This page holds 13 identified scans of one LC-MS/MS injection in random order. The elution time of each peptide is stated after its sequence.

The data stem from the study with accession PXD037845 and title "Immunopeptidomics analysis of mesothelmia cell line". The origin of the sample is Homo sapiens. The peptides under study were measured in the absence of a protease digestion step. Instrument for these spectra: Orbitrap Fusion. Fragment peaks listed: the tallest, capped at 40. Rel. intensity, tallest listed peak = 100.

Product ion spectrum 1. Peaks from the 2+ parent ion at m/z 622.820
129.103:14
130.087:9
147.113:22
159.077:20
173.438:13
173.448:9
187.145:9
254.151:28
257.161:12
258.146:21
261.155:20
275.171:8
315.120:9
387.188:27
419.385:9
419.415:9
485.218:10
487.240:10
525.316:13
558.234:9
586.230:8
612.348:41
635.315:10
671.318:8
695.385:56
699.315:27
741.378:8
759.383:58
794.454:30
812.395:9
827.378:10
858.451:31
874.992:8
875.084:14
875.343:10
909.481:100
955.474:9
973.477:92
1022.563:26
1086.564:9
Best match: GTLDVM(ox)SHIQK
Posterior probability: 0.99
What each peak is: y8-CH4SO = 909.481; y8 = 973.477; y6 = 759.383; y6-CH4SO = 695.385; y5 = 612.348; y7 = 858.451; y7-CH4SO = 794.454; b3-H2O = 254.151; b4 = 387.188; y9-CH4SO = 1022.563; y1 = 147.113; y2-NH3 = 258.146; b2 = 159.077; y1-H2O = 129.103; y4 = 525.316; y2-H2O = 257.161; internal-M(ox)SHI = 485.218; y8 2+ = 487.240; y8-H2O = 955.474; y9 = 1086.564; y1-NH3 = 130.087; y2 = 275.171; y6-H2O = 741.378
Recorded at 28.9 min

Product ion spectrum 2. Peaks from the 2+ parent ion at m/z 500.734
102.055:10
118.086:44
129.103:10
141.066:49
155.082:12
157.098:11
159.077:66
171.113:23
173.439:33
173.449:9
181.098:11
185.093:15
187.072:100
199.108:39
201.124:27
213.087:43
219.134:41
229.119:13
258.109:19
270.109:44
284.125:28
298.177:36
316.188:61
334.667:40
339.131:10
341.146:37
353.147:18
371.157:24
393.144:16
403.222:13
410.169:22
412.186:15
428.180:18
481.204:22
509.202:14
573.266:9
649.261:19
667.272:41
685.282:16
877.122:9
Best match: GEAGPDASPTV
Posterior probability: 0.99
What each peak is: b2 = 187.072; a2 = 159.077; y3 = 316.188; internal-GPD = 270.109; y1 = 118.086; internal-PD = 213.087; b8-H2O = 667.272; y2 = 219.134; internal-PT = 199.108; internal-AGPD = 341.146; y3-H2O = 298.177; internal-PDA = 284.125; y2-H2O = 201.124; internal-PDAS = 371.157; internal-PT-CO = 171.113; b3 = 258.109; b8 = 685.282; b5 = 412.186; internal-SP = 185.093; b6-H2O = 509.202; y4 = 403.222; internal-GP = 155.082; internal-PT-H2O = 181.098; internal-SP-CO = 157.098; imm E = 102.055
Recorded at 36.3 min

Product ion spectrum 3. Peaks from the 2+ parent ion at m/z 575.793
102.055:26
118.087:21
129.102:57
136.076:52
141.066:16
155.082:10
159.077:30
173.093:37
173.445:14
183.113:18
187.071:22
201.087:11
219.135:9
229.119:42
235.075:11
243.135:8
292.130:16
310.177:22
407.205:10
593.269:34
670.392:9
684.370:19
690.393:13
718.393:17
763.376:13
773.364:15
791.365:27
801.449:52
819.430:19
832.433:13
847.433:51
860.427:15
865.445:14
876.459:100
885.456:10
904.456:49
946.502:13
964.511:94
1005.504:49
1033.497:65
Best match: GEYSRPTLEV
Posterior probability: 0.99
What each peak is: a8 = 876.459; y8 = 964.511; b9 = 1033.497; y7 = 801.449; imm Y = 136.076; a9 = 1005.504; b8 = 904.456; y2-H2O = 229.119; b5 = 593.269; a2 = 159.077; b7 = 791.365; imm E = 102.055; b2 = 187.071; y1 = 118.087; b7-H2O = 773.364; a7 = 763.376; y8-H2O = 946.502; internal-YSR = 407.205; internal-LE = 243.135
Recorded at 44.4 min

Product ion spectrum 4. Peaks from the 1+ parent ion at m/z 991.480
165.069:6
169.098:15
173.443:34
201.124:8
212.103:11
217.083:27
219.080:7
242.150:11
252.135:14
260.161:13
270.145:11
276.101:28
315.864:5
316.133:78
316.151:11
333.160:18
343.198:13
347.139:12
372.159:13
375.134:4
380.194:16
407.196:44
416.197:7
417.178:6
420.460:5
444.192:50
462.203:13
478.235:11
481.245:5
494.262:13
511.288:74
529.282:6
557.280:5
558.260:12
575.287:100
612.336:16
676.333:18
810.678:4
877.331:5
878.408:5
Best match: SEVTPAM(ox)QI
Posterior probability: 0.99
What each peak is: y5 = 575.287; internal-PAM(ox) = 316.133; y5-CH4SO = 511.288; internal-PAM(ox)Q = 444.192; y3 = 407.196; b2 = 217.083; y6 = 676.333; y6-CH4SO = 612.336; internal-TPA-H2O = 252.135; y2 = 260.161; y3-CH4SO = 343.198; y5-NH3 = 558.260; internal-AM(ox)Q = 347.139; y2-H2O = 242.150; internal-TPA = 270.145; y4 = 478.235; b3 = 316.151; internal-TPAM(ox) = 417.178
Recorded at 42.5 min

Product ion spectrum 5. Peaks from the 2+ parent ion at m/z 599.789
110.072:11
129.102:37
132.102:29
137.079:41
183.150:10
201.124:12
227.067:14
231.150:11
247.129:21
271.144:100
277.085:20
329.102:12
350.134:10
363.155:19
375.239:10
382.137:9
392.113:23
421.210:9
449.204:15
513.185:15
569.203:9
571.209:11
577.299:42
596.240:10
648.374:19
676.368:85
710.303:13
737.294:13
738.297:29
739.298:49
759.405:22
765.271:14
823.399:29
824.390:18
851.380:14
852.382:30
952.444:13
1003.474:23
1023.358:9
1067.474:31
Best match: KVFSDVM(ox)EDL
Posterior probability: 0.99
What each peak is: b6 = 676.368; b5 = 577.299; b9 = 1067.474; y1 = 132.102; b7 = 823.399; internal-M(ox)ED = 392.113; b9-CH4SO = 1003.474; b7-CH4SO = 759.405; y2 = 247.129; a6 = 648.374; internal-VFSD = 449.204; b8 = 952.444; internal-FSD = 350.134; b3 = 375.239
Recorded at 55.5 min

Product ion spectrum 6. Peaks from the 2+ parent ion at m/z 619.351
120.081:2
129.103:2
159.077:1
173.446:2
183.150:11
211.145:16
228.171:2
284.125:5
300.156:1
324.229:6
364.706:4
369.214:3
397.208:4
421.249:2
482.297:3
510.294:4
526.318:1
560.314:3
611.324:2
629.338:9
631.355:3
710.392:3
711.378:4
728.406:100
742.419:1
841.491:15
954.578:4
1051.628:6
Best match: GEPLLPAGTQRV
Posterior probability: 0.99
What each peak is: y7 = 728.406; internal-PL = 211.145; y8 = 841.491; internal-PL-CO = 183.150; y10 = 1051.628; internal-PLL = 324.229; b3 = 284.125; b5 = 510.294; y7 2+ = 364.706; y9 = 954.578; y7-NH3 = 711.378; b4 = 397.208; a5 = 482.297; y6 = 631.355; y5 = 560.314; a4 = 369.214; y7-H2O = 710.392; internal-PAGTQR = 611.324; y8 2+ = 421.249; a2 = 159.077; y10 2+ = 526.318
Recorded at 46.0 min

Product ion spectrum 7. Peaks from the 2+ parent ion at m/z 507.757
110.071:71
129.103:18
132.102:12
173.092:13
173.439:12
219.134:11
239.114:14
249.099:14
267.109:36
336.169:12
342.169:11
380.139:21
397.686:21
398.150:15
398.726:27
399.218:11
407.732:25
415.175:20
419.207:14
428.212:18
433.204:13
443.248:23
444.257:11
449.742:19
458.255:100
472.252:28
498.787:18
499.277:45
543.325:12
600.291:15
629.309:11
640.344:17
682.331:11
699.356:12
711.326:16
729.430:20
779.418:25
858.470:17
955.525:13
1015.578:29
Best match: HEMKGQTAI
Posterior probability: 0.99
What each peak is: imm H = 110.071; b2 = 267.109; b3-H2O = 380.139; b7-H2O 2+ = 397.686; b6 = 711.326; b3 = 398.150; b2-H2O = 249.099; a2 = 239.114; b8-H2O 2+ = 433.204; y1 = 132.102
Recorded at 26.7 min

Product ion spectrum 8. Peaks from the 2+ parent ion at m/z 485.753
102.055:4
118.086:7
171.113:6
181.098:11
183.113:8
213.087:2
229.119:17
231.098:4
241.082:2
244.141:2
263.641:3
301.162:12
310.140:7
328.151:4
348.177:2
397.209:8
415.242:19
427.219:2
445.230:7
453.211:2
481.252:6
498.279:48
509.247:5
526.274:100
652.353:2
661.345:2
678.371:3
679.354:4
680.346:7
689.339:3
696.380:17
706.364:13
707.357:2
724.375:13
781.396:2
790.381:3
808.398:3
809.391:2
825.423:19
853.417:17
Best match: RSGPQPTEV
Posterior probability: 0.99
What each peak is: b5 = 526.274; a5 = 498.279; a8 = 825.423; a7 = 696.380; b8 = 853.417; y2-H2O = 229.119; b7-H2O = 706.364; b7 = 724.375; b3 = 301.162; y4 = 445.230; internal-PTE-H2O = 310.140; y1 = 118.086; b5-NH3 = 509.247; internal-PTE = 328.151; internal-TE = 231.098; imm E = 102.055; b5 2+ = 263.641; b2 = 244.141; y4-H2O = 427.219; y3 = 348.177; internal-TE-H2O = 213.087
Recorded at 23.4 min

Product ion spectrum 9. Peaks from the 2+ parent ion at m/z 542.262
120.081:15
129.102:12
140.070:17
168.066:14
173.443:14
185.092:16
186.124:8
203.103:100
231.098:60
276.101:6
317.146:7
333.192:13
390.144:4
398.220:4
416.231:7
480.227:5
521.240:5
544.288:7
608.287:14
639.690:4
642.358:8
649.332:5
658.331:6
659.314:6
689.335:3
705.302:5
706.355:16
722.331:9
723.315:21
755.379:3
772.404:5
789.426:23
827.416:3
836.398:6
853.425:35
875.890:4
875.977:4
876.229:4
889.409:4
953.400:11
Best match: TEFGKM(ox)QNI
Posterior probability: 0.99
What each peak is: a2 = 203.103; b2 = 231.098; y7 = 853.425; y7-CH4SO = 789.426; y6 = 706.355; imm F = 120.081; internal-FGK = 333.192; internal-GK = 186.124; y6-CH4SO = 642.358; internal-M(ox)Q = 276.101; y7-NH3 = 836.398; y4 = 521.240; y5 = 649.332; internal-FGKM(ox) = 480.227; internal-M(ox)QN = 390.144; y6-NH3 = 689.335
Recorded at 30.6 min

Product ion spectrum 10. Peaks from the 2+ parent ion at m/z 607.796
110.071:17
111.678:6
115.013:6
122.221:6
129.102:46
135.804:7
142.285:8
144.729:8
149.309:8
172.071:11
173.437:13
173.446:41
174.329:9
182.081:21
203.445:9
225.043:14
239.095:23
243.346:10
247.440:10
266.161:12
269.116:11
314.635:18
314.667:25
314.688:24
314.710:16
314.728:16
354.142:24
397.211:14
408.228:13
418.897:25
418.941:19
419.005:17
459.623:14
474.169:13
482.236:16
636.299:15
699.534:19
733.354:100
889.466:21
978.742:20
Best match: SEHKPPVNGSY
Posterior probability: 0.99
What each peak is: y7 = 733.354; b3 = 354.142; y1 = 182.081; b8 = 889.466; imm H = 110.071; b4 = 482.236; y6 = 636.299; internal-PPVN = 408.228; y2 = 269.116
Recorded at 23.6 min

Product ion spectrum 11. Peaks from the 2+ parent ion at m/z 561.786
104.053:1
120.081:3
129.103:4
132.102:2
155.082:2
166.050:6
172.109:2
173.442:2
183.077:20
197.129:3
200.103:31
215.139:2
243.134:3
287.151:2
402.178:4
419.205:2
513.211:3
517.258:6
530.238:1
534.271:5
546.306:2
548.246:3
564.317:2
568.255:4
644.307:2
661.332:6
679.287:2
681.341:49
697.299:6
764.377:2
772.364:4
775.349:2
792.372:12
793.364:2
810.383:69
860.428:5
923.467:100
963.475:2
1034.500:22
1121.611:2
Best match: AQIEFRDML
Posterior probability: 0.99
What each peak is: y7 = 923.467; y6 = 810.383; y5 = 681.341; b2 = 200.103; y8-NH3 = 1034.500; b2-NH3 = 183.077; y6-H2O = 792.372; y8-H2O 2+ = 517.258; y4 = 534.271; b7 = 860.428; internal-EFRD = 548.246; imm F = 120.081; internal-IE = 243.134; a2 = 172.109; internal-IEFR = 546.306; internal-FRD = 419.205; y1 = 132.102; internal-IE-CO = 215.139; imm M = 104.053
Recorded at 78.4 min

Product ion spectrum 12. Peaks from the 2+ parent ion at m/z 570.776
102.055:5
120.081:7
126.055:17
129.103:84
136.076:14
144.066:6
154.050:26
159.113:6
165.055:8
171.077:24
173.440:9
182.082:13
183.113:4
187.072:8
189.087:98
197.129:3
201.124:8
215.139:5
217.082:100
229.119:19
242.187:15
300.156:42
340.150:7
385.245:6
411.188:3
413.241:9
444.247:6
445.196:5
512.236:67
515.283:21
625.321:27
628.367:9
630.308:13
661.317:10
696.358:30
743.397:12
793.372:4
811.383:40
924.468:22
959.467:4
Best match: SELDALKSDY
Posterior probability: 0.99
What each peak is: b2 = 217.082; a2 = 189.087; y4 = 512.236; internal-LDA = 300.156; y7 = 811.383; y6 = 696.358; y5 = 625.321; y8 = 924.468; internal-LD = 229.119; internal-LK = 242.187; imm Y = 136.076; y1 = 182.082; internal-LDAL = 413.241; internal-LD-CO = 201.124; internal-DA = 187.072; internal-LKSD = 444.247; b4 = 445.196; imm E = 102.055; b9 = 959.467; y7-H2O = 793.372
Recorded at 54.8 min

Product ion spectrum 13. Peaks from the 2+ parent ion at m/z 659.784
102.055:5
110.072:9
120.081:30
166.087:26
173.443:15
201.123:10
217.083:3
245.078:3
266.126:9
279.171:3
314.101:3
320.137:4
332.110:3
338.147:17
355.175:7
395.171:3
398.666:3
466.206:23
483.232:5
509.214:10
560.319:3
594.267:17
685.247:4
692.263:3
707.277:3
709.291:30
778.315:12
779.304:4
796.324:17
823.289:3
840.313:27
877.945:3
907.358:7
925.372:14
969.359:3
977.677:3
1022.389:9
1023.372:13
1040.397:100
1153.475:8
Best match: AEHQQDSEDLF
Posterior probability: 0.99
What each peak is: b9 = 1040.397; b6 = 709.291; imm F = 120.081; y1 = 166.087; b4 = 466.206; b3 = 338.147; b5 = 594.267; b7 = 796.324; b8 = 925.372; b9-NH3 = 1023.372; b7-H2O = 778.315; internal-HQQD = 509.214; internal-HQ = 266.126; imm H = 110.072; b9-H2O = 1022.389; b10 = 1153.475; b8-H2O = 907.358; imm E = 102.055; b7-NH3 = 779.304; b3-H2O = 320.137; internal-DSE = 332.110; internal-ED = 245.078; y2 = 279.171; b6-NH3 = 692.263; internal-EHQ = 395.171; b7 2+ = 398.666; internal-DSE-H2O = 314.101; internal-SE = 217.083
Recorded at 44.2 min